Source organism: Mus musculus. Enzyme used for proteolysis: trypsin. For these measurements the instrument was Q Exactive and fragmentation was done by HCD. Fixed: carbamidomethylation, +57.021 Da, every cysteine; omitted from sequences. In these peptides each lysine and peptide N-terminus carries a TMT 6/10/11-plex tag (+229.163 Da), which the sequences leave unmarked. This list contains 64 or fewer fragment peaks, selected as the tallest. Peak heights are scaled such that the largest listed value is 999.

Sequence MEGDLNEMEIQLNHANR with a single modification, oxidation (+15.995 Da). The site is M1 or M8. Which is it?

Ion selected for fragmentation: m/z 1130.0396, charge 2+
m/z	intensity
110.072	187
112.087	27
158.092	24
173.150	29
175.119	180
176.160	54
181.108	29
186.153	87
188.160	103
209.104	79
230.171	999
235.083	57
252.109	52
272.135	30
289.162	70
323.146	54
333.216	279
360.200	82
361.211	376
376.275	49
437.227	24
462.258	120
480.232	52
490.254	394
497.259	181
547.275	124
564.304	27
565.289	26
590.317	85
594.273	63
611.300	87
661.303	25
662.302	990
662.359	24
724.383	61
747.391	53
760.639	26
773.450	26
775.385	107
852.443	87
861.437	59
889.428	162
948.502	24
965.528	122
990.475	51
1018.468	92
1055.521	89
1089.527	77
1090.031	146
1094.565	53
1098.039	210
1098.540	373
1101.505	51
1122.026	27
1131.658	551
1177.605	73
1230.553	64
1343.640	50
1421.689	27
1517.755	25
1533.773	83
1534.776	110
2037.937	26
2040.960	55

b1 at 361.211, b2 at 490.254 and b4 at 662.302 will fit M8 but will not fit M1. The modification is assigned to M8: MEGDLNEM(ox)EIQLNHANR.

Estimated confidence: very high
Annotation: 230.171 (tag ion), 662.302 (b4), 490.254 (b2), 361.211 (b1), 1098.540 (parent-CH4SO 2+ iso1), 333.216 (a1), 1098.039 (parent-CH4SO 2+), 110.072 (imm(H)), 497.259 (y4), 175.119 (y1), 889.428 (b6), 547.275 (b3), 965.528 (y8), 462.258 (a2), 1534.776 (y13-CH4SO iso1), 775.385 (b5), 1018.468 (b7), 852.443 (y7), 611.300 (y5), 1533.773 (y13-CH4SO), 360.200 (y3), 209.104 (internal-HA), 1177.605 (y10-CH4SO), 289.162 (y2), 1230.553 (b9-CH4SO), 594.273 (y5-NH3), 724.383 (y6), 861.437 (a6), 323.146 (internal-NHA), 747.391 (a5), 1094.565 (y9), 252.109 (internal-NH), 480.232 (y4-NH3), 1101.505 (b8-CH4SO), 990.475 (a7), 1343.640 (b10-CH4SO), 272.135 (y2-NH3), 181.108 (internal-HA-CO), 112.087 (imm(R-NH3)), 948.502 (y8-NH3), 158.092 (y1-NH3)